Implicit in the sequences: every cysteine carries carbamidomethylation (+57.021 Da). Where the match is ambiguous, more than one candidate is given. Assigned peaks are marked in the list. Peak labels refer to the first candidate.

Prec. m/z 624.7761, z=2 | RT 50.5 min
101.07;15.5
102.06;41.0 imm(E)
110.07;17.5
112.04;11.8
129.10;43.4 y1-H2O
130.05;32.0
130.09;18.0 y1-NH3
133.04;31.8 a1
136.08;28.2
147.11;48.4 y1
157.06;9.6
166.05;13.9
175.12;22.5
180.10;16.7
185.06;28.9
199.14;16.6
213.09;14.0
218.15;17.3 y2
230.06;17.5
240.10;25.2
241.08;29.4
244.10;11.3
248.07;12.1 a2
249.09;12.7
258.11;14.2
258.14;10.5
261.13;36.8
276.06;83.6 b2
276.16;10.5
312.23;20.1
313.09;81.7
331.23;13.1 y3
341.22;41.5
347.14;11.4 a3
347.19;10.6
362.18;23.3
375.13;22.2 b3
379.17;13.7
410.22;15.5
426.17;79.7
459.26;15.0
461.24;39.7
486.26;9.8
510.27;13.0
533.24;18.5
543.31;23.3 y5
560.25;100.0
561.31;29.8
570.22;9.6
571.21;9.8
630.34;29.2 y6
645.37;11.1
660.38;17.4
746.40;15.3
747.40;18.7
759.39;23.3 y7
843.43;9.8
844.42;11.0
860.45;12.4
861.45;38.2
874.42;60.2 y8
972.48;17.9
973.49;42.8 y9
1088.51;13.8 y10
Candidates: {"CDVDESPDIAK": "99%"}
Mods: only the fixed ones | Formula: C50H81N13O22S | Matched intensity: 33% | Bond coverage: 9 of 10 | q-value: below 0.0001 | Neutral mass: 1247.538 Da | Order not fixed by the main ion series: P7-D8

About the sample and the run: Protein digestion was performed with trypsin. Spectra were acquired by HCD fragmentation.